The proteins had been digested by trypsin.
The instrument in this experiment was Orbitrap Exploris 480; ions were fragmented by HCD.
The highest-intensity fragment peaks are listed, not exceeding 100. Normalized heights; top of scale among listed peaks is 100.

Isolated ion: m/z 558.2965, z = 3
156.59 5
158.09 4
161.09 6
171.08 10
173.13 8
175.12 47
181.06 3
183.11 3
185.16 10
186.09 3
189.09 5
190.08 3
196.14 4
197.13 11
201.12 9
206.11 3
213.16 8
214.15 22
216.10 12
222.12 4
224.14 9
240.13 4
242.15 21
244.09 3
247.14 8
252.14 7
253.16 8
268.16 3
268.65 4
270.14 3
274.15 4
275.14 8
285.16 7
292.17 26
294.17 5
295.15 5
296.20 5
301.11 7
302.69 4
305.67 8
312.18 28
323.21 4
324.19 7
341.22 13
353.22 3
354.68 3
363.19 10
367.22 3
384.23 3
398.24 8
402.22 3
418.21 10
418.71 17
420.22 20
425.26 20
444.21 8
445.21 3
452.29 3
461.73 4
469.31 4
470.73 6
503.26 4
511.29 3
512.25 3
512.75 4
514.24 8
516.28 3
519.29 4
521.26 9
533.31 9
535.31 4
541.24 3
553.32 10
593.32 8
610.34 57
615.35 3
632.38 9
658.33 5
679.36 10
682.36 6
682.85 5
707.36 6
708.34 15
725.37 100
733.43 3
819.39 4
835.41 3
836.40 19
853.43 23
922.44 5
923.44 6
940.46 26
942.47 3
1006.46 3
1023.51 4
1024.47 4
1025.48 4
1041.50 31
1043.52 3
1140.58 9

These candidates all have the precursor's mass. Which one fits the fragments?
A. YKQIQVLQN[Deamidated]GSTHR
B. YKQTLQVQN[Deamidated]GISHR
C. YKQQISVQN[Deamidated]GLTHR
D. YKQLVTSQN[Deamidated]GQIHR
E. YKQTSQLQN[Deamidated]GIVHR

YKQLVTSQN[Deamidated]GQIHR (D).

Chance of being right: 0.99
What each peak is:
175.12	y1
312.18	y2
156.59	y2^2
425.26	y3
553.32	y4
610.34	y5
305.67	y5^2
725.37	y6
363.19	y6^2
853.43	y7
940.46	y8
470.73	y8^2
1041.50	y9
521.26	y9^2
1140.58	y10
292.17	b2
420.22	b3
533.31	b4
632.38	b5
733.43	b6
367.22	b6^2
158.09	y1-NH3
295.15	y2-NH3
535.31	y4-H2O
268.65	y4-NH3^2
593.32	y5-NH3
708.34	y6-NH3
354.68	y6-NH3^2
836.40	y7-NH3
418.71	y7-NH3^2
922.44	y8-H2O
923.44	y8-NH3
461.73	y8-H2O^2
1024.47	y9-NH3
512.25	y9-H2O^2
682.36	y12-H2O^2
682.85	y12-NH3^2
274.15	b2-H2O
275.14	b2-NH3
516.28	b4-NH3
615.35	b5-NH3
161.09	internal TS-CO
171.08	internal TS-H2O
173.13	internal VT-CO
183.11	internal VT-H2O
185.16	internal LV-CO
186.09	internal GQ
189.09	internal TS
201.12	internal VT
213.16	internal LV
214.15	internal QL-CO
216.10	internal SQ
242.15	internal QL
244.09	internal QN[Deamidated]
301.11	internal QN[Deamidated]G
341.22	internal QLV
469.31	internal KQLV
512.75	y9-H2O^2 M+1
1025.48	y9-NH3 M+1